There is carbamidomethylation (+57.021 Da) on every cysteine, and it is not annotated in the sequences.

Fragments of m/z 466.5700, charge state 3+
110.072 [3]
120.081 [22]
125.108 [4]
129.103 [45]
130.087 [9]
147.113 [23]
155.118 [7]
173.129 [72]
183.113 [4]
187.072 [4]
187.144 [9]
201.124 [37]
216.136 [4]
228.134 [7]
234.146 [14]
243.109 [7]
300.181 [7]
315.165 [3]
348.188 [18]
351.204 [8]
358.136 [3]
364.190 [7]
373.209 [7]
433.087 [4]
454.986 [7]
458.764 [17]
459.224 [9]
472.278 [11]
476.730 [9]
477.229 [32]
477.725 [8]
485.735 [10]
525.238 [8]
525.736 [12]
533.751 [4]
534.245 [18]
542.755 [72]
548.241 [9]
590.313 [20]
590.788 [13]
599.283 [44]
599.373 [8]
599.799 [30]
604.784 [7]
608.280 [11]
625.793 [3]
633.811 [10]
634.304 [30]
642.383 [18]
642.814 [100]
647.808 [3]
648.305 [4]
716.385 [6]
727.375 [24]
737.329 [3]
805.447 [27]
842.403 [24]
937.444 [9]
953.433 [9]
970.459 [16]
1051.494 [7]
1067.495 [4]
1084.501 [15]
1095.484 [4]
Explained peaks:
- y1 +K, 147.113
- y2 +S, 234.146
- y3 +N, 348.188
- y4 +E, 477.229
- y5 +L, 590.313
- y6 +H, 727.375
- y6++, 364.190
- y7 +D, 842.403
- y8 +Q, 970.459
- y8++, 485.735
- y9 +N, 1084.501
- y9++, 542.755
- y11++ +SL, 642.814
- b2 +LS, 201.124
- y1-H2O, 129.103
- y1-NH3, 130.087
- y2-H2O, 216.136
- y4-H2O, 459.224
- y8-NH3, 953.433
- y8-H2O++, 476.730
- y9-H2O++, 533.751
- y9-NH3++, 534.245
- y10-NH3++, 590.788
- y11-H2O++, 633.811
- y11-NH3++, 634.304
- b2-H2O, 183.113
- a2, 173.129
- internal LN, 228.134
- internal NQ, 243.109
- internal SLN, 315.165
- internal NQD, 358.136
- immonium H, 110.072
Peptide call: LSLNQDHLENSK
ID confidence: fairly confident
Molecular formula: C58H96N18O22 | Cleavages seen: 11 of 11 | Stretches of unproven order: none

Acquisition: The sample was sourced from Homo sapiens. Fragmented using HCD.